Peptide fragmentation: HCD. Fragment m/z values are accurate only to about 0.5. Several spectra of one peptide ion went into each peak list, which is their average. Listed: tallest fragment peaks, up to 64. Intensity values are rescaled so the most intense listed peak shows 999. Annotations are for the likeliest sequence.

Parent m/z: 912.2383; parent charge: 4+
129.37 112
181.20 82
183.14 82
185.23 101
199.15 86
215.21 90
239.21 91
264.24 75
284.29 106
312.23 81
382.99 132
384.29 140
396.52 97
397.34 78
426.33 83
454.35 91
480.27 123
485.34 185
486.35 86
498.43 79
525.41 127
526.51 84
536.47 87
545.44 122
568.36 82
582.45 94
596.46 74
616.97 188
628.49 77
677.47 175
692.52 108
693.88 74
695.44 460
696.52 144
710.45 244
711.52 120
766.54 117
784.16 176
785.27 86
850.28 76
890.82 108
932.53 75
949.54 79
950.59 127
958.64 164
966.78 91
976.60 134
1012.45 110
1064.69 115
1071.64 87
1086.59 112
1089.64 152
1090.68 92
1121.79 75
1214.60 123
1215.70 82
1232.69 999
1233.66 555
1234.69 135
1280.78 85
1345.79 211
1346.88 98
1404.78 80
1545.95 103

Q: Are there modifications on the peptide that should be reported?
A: No, none to report.

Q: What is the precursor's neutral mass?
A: A neutral mass of 3644.924 Da follows from (m/z − 1.00728) × 4.

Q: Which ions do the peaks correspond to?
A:
y3++: 199.15
y2: 284.29
b3: 384.29
b4: 485.34
b10++: 545.44
y9++: 568.36
b5: 582.45
y10++: 616.97
b6-H2O: 677.47
b6: 695.44
b6 13C: 696.52
y7-H2O: 932.53
y7: 950.59
b9-H2O: 958.64
b9: 976.60
y8: 1064.69
b10-H2O: 1071.64
b10: 1089.64
b10 13C: 1090.68
y21++: 1121.79
y10: 1232.69
y10 13C: 1233.66
y11: 1345.79
y11 13C: 1346.88
b13: 1404.78
y13: 1545.95

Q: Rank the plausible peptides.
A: FVHTPIPPSILSDPTLAAAATSLLPANYNFELHK, firm, 99%

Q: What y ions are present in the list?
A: y2, y3, y7, y8, y9, y10, y11, y13 and y21.

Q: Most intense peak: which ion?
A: Peak at m/z 1232.69, assigned y10: the last 10 residues (PANYNFELHK), charge 1+.

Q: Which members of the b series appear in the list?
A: b3, b4, b5, b6, b9, b10 and b13.